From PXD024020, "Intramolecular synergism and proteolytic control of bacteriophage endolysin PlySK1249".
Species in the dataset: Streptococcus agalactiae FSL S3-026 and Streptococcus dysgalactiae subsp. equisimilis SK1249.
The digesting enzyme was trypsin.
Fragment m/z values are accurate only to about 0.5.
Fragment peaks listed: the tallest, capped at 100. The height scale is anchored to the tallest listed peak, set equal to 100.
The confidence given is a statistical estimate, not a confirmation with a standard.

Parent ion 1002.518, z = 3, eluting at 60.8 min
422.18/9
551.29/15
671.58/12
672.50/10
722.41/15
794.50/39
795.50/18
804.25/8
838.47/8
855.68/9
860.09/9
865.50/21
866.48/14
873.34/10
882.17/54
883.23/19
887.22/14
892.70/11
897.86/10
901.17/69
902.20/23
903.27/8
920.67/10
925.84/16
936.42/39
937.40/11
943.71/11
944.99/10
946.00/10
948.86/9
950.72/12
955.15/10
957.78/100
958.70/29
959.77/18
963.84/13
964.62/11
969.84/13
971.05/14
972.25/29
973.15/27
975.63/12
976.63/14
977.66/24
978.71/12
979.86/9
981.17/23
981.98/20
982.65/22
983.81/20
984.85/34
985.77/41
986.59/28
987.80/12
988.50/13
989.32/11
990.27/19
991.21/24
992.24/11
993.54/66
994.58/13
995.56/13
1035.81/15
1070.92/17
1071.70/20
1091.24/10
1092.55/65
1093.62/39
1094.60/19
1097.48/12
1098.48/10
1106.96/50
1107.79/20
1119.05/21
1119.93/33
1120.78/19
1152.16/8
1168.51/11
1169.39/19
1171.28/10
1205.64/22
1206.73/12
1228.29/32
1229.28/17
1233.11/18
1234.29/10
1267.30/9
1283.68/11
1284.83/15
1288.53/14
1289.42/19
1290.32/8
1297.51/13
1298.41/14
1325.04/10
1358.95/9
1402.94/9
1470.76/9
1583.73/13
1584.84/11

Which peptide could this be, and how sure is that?
TVLVQEVGTNDKDTYHIVGAAGADIFSGK
Est. probability: 99%

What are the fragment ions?
y5+: 551.29
y8+: 794.50
y8+ isotope: 795.50
y9+: 865.50
y9+ isotope: 866.48
b16++: 901.17
y10+: 936.42
y10+ isotope: 937.40
b17++: 957.78
y11+: 993.54
y11+ isotope: 994.58
b19++: 1035.81
y12+: 1092.55
y12+ isotope: 1093.62
b21++: 1106.96
y22++: 1119.05
y23++: 1168.51
y13+: 1205.64
y13+ isotope: 1206.73
b24++: 1228.29
y24++: 1233.11
b25++ or b12+: 1284.83

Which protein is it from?
Transcription elongation factor GreA (greA, Q8E3U5, Streptococcus agalactiae), residues 92 to 120.

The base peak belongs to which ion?
The peak at m/z 957.78 belongs to b17++, i.e. the first 17 residues (TVLVQEVGTNDKDTYHI), charge 2+.